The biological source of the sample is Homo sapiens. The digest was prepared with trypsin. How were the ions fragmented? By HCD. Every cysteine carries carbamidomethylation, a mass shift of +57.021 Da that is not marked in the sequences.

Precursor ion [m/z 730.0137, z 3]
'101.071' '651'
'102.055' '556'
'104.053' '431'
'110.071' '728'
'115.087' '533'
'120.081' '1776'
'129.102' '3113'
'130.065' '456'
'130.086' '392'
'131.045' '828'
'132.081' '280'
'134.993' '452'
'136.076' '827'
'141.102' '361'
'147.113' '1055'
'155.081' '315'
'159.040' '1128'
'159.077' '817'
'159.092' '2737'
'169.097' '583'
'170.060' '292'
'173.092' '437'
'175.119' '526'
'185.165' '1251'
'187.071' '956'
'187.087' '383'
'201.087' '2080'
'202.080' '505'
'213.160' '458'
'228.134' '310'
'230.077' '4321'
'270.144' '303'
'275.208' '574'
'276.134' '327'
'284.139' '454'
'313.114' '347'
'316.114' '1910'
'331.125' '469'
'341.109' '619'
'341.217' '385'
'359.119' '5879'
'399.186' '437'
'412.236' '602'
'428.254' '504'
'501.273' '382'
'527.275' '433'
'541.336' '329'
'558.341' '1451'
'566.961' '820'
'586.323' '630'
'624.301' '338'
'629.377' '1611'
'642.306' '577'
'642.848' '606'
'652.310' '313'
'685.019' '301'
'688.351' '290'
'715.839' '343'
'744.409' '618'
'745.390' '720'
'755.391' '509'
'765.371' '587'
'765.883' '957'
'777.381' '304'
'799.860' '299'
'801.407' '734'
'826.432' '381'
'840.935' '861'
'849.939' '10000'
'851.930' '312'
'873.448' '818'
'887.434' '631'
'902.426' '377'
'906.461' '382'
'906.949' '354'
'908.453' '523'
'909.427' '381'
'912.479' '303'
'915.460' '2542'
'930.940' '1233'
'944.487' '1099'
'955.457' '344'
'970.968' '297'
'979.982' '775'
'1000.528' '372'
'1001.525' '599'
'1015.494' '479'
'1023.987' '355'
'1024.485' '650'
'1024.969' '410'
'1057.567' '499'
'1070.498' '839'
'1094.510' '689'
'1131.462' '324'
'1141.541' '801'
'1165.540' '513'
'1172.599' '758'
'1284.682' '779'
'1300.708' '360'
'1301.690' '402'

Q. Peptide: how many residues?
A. 19 residues.

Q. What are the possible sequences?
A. [Carbamyl]-DAEMPATEKDLAEDAPWKK
Certainty: very high, 99%
Not ruled out: none

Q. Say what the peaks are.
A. 102.055 [E immonium], 104.053 [M immonium], 129.102 [y1-H2O], 130.086 [y1-NH3], 131.045 [a1], 141.102 [int. PA-CO], 147.113 [y1], 155.081 [int. AT-H2O], 159.040 [b1], 159.077 [int. DA-CO], 159.092 [W immonium], 169.097 [int. PA], 173.092 [int. AT], 187.071 [int. DA], 201.087 [int. AE], 202.080 [a2], 230.077 [b2], 270.144 [int. PAT], 275.208 [y2], 284.139 [int. PW], 316.114 [int. AED], 331.125 [a3], 341.109 [b3-H2O], 359.119 [b3], 399.186 [int. PATE], 412.236 [int. PWK], 558.341 [y4], 629.377 [y5], 642.306 [int. PATEKD], 744.409 [y6], 801.407 [y14 2+], 840.935 [y15-H2O 2+], 849.939 [y15 2+], 873.448 [y7], 906.461 [y16-H2O 2+], 906.949 [y16-NH3 2+], 915.460 [y16 2+], 944.487 [y8], 970.968 [y17-H2O 2+], 979.982 [y17 2+], 1015.494 [y18 2+], 1057.567 [y9], 1094.510 [parent 2+], 1131.462 [b10], 1172.599 [y10]

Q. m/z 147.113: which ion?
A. The signal at m/z 147.113 is annotated y1: the last residue (K), charge 1+.

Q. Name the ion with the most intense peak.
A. m/z 849.939 corresponds to y15 2+, i.e. the last 15 residues (PATEKDLAEDAPWKK), charge 2+.

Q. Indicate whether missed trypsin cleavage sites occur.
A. Yes; the enzyme missed 2, after K9 and K18.

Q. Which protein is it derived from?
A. Filamin-A (FLNA, P21333), residues 25 to 43.